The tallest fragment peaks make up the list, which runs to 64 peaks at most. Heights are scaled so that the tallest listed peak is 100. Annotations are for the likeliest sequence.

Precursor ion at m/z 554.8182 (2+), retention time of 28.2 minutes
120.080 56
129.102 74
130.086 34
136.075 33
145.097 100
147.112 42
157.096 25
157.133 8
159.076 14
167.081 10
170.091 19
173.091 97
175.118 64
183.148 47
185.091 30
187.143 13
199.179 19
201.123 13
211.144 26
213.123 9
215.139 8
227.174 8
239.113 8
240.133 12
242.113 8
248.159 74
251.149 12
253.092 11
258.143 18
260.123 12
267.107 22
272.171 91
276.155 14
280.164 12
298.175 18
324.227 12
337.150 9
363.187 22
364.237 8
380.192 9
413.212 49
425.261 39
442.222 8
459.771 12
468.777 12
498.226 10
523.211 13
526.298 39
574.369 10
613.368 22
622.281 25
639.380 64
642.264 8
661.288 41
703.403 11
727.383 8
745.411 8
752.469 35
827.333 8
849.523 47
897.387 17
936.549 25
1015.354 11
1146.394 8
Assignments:
y(1) +K: 147.112
y(2) +E: 276.155
y(3) +H: 413.212
y(4) +L: 526.298
y(5) +I: 639.380
y(6) +I: 752.469
y(7) +P: 849.523
y(7) 2+: 425.261
y(8) +S: 936.549
y(8) 2+: 468.777
b(2) +TA: 173.091
b(3) +S: 260.123
y(1)-H2O: 129.102
y(1)-NH3: 130.086
y(2)-H2O: 258.143
y(8)-H2O 2+: 459.771
b(3)-H2O: 242.113
a(2): 145.097
int SPI-H2O: 280.164
int SPI: 298.175
int PII: 324.227
int LHE: 380.192
int PIILH: 574.369
Best hit: TASPIILHEK
P(correct): 99%
Next best: none in contention
Modifications: none | Formula: C50H85N13O15 | Monoisotopic mass: 1107.6288 Da | Mass error: -6.3 ppm | Explained intensity: 47% | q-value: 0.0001 | Source protein: Mediator of RNA polymerase II transcription subunit 1 (Med1, Q925J9) | Position in protein: 236-245 | Neutral mass: 1107.622 Da

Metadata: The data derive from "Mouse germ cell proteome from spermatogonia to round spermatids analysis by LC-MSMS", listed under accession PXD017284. This sample is of Mus musculus origin. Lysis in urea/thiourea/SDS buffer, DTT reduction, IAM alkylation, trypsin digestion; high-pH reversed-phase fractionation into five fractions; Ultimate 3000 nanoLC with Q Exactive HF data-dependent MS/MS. The sample: material: male germ cells; fraction: fraction 1. enzyme=trypsin. MS2 spectra: HCD, acquired on Q Exactive HF.